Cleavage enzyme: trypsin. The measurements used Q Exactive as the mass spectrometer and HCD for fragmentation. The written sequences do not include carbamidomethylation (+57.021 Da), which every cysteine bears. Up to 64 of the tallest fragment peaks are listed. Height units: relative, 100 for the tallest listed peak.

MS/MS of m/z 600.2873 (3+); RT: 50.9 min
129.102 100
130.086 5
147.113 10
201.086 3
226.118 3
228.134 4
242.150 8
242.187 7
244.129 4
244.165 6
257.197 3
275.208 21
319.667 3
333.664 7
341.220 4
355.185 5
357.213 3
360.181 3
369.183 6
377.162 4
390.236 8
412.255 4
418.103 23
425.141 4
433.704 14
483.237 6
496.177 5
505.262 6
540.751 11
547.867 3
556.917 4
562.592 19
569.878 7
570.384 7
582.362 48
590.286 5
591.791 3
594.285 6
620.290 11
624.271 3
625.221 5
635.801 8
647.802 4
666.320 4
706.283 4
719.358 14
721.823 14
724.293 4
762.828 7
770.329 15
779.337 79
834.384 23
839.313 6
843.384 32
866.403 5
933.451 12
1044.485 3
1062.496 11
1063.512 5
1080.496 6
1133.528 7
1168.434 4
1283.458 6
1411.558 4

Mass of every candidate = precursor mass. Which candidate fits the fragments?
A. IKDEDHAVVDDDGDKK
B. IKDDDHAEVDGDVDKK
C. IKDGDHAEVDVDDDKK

Option C, IKDGDHAEVDVDDDKK.

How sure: very strong
Peak annotations: 147.113: y1, 275.208: y2, 390.236: y3, 505.262: y4, 620.290: y5, 719.358: y6, 360.181: y6²⁺, 834.384: y7, 933.451: y8, 1062.496: y9, 1133.528: y10, 635.801: y11²⁺, 721.823: y13²⁺, 779.337: y14²⁺, 843.384: y15²⁺, 562.592: y15³⁺, 242.187: b2, 357.213: b3, 666.320: b6, 333.664: b6²⁺, 369.183: b7²⁺, 866.403: b8, 433.704: b8²⁺, 483.237: b9²⁺, 1080.496: b10, 540.751: b10²⁺, 590.286: b11²⁺, 647.802: b12²⁺, 762.828: b14²⁺, 129.102: y1-H2O, 130.086: y1-NH3, 257.197: y2-H2O, 244.129: y4-H2O²⁺, 1044.485: y9-H2O, 770.329: y14-H2O²⁺, 594.285: parent-H2O³⁺, 201.086: internal AE, 425.141: internal DGDH